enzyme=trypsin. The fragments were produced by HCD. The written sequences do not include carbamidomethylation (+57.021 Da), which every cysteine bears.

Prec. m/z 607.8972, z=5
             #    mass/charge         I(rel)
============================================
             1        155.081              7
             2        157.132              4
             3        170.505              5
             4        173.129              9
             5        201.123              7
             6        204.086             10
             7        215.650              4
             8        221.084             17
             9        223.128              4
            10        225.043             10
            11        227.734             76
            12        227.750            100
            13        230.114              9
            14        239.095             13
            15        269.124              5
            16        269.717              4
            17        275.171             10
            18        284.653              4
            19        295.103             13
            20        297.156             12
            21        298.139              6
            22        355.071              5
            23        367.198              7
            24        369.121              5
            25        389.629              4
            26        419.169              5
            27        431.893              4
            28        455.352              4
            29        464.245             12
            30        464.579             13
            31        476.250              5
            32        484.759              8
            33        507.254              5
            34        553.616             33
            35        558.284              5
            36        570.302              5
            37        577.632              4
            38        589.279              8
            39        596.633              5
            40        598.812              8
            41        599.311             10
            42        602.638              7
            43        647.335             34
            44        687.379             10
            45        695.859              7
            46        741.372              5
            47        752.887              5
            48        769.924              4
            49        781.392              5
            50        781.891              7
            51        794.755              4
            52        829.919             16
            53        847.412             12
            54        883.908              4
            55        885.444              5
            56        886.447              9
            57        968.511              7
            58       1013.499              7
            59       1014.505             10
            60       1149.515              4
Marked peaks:
- 570.302: y10^2
- 598.812: y11^2
- 647.335: y12^2
- 431.893: y12^3
- 695.859: y13^2
- 464.245: y13^3
- 752.887: y15^2
- 781.392: y16^2
- 829.919: y17^2
- 553.616: y17^3
- 298.139: b3
- 269.124: internal PGGG
- 297.156: internal PAQ
- 507.254: internal PPPNT
- 464.579: y13^3 M+1
- 599.311: y11^2 M+1
- 781.891: y16^2 M+1
Suggested sequence: (ac)-SAPAQPPAEGTEGAAPGGGPPGPPPNTTSNRR - strong
Elemental formula: C127H199N41O46 | Theoretical neutral mass: 3034.4493 Da | Mass error: +0.1 ppm | Matched intensity: 29% | Bond coverage: 8 of 31 | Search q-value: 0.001 | Neutral mass: 3034.450 Da